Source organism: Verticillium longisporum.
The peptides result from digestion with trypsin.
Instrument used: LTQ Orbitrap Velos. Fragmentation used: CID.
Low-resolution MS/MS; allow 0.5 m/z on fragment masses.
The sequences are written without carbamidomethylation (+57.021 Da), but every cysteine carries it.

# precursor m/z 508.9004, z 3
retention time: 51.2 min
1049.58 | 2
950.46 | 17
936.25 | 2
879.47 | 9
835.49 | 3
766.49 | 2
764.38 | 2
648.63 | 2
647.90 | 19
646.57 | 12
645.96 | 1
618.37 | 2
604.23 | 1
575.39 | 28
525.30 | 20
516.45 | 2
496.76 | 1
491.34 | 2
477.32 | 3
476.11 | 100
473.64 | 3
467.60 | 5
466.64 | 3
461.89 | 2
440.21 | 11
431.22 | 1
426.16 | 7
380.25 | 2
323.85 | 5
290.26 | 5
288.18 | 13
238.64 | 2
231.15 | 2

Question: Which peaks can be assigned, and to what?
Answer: 231.15 (b2), 238.64 (y3^2+), 288.18 (y4^2+), 290.26 (y2), 323.85 (y5^2+), 440.21 (b7^2+), 476.11 (b8^2+), 525.30 (b9^2+), 575.39 (y4), 646.57 (y5), 647.90 (y10^2+), 879.47 (b7), 950.46 (b8), 1049.58 (b9)

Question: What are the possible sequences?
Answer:
* DDPHWDIAVWDR [99%]

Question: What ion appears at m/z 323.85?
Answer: You are looking at y5^2+ at m/z 323.85, which corresponds to the last 5 residues (AVWDR), charge 2+.

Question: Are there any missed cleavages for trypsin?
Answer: None.

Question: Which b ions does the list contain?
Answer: b2, b7, b8 and b9.

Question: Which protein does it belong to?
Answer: 1,3-beta-glucanosyltransferase (HYQ45_008101, A0A8I2ZMX8), residues 126 to 137; the same sequence is also encoded elsewhere (other genes: 1).